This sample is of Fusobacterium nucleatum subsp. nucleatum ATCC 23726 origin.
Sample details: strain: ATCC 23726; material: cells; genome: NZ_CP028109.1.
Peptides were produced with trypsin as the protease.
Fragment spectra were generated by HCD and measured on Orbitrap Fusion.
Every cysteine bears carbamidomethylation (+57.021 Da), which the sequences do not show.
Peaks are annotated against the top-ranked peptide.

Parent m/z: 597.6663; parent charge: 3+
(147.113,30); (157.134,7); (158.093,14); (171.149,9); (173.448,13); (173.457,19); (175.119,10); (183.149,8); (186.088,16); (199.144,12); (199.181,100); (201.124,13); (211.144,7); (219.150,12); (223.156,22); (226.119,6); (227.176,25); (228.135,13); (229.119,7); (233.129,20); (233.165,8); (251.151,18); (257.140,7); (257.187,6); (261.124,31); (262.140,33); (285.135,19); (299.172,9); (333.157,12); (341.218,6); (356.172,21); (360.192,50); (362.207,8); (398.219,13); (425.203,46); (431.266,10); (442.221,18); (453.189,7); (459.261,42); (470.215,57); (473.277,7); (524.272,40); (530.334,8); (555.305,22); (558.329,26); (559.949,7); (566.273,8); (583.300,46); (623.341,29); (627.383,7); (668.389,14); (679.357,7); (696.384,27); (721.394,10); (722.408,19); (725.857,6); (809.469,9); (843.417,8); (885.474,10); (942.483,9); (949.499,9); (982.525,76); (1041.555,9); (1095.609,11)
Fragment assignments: 147.113 (y1+), 262.140 (y2+), 425.203 (y3+), 524.272 (y4+), 623.341 (y5+), 722.408 (y6+), 885.474 (y7+), 982.525 (y8+), 1095.609 (y9+), 227.176 (b2+), 341.218 (b3+), 696.384 (b6+), 809.469 (b7+), 679.357 (b6-NH3+), 199.181 (a2+), 668.389 (a6+), 299.172 (LNA internal), 333.157 (NAF internal), 356.172 (AFH internal), 360.192 (PYV internal), 362.207 (YVV internal), 398.219 (FHI internal), 459.261 (PYVV internal), 470.215 (NAFH internal), 473.277 (IPYV internal), 558.329 (PYVVV internal), 721.394 (PYVVVY internal)
Peptide: LLNAFHIPYVVVYDK
Estimated confidence: high
Mods: none | Error: +0.2 ppm | Share of listed intensity explained: 61% | Cleavages seen: 11 of 14 | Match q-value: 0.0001 | Protein's organism: Fusobacterium nucleatum | Neutral mass: 1789.977 Da | Residues the ladder does not order: A4-H6